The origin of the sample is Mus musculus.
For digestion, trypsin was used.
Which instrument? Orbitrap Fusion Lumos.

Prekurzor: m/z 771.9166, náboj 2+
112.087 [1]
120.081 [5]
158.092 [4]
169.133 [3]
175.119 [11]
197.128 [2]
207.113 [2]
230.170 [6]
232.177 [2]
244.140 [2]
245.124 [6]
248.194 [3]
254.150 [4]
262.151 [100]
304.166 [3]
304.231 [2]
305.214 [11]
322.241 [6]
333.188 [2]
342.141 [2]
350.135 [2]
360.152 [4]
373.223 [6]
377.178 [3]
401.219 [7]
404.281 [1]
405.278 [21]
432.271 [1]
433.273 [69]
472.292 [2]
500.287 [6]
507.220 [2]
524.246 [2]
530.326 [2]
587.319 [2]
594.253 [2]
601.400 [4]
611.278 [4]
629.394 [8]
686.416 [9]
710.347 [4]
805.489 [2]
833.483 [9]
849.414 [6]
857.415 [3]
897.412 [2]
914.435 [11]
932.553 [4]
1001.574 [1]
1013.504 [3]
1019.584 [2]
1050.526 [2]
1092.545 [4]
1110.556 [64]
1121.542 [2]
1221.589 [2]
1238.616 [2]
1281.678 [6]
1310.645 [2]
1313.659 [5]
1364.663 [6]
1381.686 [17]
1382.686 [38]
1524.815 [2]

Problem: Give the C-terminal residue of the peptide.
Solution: R = arginine.

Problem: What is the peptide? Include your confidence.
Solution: (tmtpro)-QPVGFVSFDSR
Confidence: 99%

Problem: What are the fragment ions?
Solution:
m/z 175.119: y(1)
m/z 262.151: y(2)
m/z 377.178: y(3)
m/z 524.246: y(4)
m/z 611.278: y(5)
m/z 710.347: y(6)
m/z 857.415: y(7)
m/z 914.435: y(8)
m/z 1013.504: y(9)
m/z 1110.556: y(10)
m/z 433.273: b(1)
m/z 530.326: b(2)
m/z 629.394: b(3)
m/z 686.416: b(4)
m/z 833.483: b(5)
m/z 932.553: b(6)
m/z 1019.584: b(7)
m/z 1281.678: b(9)
m/z 158.092: y(1)-NH3
m/z 244.140: y(2)-H2O
m/z 245.124: y(2)-NH3
m/z 360.152: y(3)-NH3
m/z 507.220: y(4)-NH3
m/z 594.253: y(5)-NH3
m/z 897.412: y(8)-NH3
m/z 1092.545: y(10)-H2O
m/z 1001.574: b(7)-H2O
m/z 405.278: a(1)
m/z 601.400: a(3)
m/z 805.489: a(5)
m/z 169.133: internal PV-CO
m/z 197.128: internal PV
m/z 254.150: internal PVG
m/z 304.166: internal VGF
m/z 350.135: internal SFD
m/z 401.219: internal PVGF
m/z 500.287: internal PVGFV
m/z 587.319: internal PVGFVS
m/z 112.087: Imm-R-NH3
m/z 120.081: Imm-F
m/z 305.214: tag ion

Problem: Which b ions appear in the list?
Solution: b1, b2, b3, b4, b5, b6, b7 and b9.

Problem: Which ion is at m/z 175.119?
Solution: m/z 175.119 is assigned as y(1), that is, the last residue (R), charge 1+.